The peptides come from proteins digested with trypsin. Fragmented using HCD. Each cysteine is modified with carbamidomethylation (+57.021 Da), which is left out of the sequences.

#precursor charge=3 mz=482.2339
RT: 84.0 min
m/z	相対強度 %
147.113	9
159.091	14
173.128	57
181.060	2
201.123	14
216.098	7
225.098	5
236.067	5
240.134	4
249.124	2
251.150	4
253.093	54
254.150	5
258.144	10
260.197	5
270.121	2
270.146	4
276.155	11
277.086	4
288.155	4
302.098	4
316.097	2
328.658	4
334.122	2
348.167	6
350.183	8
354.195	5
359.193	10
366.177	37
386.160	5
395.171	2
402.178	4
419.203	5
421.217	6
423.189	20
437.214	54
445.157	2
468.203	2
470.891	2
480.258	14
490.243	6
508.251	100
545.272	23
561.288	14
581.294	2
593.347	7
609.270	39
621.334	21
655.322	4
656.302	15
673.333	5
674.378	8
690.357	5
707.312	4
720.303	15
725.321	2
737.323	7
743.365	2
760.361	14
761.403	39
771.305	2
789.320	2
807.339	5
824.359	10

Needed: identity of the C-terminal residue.
Lysine, i.e. K.

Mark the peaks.
y(1) 147.113, y(2) 276.155, y(3) 423.189, y(4) 609.270, y(5) 737.323, y(6) 824.359, b(2) 253.093, b(3) 366.177, b(4) 437.214, b(5) 508.251, b(6) 621.334, y(2)-H2O 258.144, y(3)-CH4SO 359.193, y(4)-CH4SO 545.272, y(5)-CH4SO 673.333, y(5)-NH3 720.303, y(6)-CH4SO 760.361, y(6)-NH3 807.339, b(3)-H2O 348.167, b(4)-H2O 419.203, b(5)-H2O 490.243, b(7)-H2O 690.357, a(2) 225.098, a(5) 480.258, int(LS-CO) 173.128, int(LS) 201.123, int(SQ) 216.098, int(HL) 251.150, int(M(ox)E) 277.086, int(WM(ox)) 334.122, int(SQW) 402.178, imm(W) 159.091

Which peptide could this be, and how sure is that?
DHLAALSQWM(ox)EK
Reliability: 0.99
Runners-up: n/a

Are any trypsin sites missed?
Zero missed sites.